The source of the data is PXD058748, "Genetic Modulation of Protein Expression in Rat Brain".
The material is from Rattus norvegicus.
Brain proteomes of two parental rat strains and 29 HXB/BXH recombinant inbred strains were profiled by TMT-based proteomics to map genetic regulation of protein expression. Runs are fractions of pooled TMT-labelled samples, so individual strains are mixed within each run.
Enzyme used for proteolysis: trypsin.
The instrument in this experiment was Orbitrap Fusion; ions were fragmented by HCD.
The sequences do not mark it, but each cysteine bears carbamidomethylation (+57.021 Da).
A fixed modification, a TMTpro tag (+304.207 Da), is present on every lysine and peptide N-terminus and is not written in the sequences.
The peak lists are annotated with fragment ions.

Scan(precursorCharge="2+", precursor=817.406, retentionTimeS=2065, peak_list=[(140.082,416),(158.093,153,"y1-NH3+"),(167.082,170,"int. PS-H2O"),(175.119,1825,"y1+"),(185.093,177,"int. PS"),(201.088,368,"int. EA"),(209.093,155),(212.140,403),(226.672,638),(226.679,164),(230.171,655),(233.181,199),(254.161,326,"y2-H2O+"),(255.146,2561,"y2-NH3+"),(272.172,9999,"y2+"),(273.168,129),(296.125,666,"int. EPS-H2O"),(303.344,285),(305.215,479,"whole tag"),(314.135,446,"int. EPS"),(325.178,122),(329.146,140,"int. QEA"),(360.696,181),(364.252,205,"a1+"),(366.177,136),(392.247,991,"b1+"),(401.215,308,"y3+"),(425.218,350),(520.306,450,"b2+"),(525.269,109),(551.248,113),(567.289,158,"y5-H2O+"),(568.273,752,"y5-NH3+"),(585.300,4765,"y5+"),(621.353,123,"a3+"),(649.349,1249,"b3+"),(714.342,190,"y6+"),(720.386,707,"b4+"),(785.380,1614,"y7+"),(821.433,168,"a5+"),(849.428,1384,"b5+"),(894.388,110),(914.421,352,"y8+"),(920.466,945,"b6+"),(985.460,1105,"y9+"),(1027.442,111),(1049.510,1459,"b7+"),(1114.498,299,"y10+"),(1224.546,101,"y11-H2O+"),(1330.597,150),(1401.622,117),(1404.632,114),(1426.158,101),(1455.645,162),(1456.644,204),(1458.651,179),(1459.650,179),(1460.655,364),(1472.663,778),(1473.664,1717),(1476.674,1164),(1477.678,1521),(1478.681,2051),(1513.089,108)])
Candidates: {"SQEAEAEPSEPR": "99%"}
PTMs: only the fixed ones
Monoisotopic mass: 1632.7916 Da
Protein: Mannosidase beta like (Manbal, A0A8I5ZL12)
Position in protein: 90-101
Taxon: Rattus norvegicus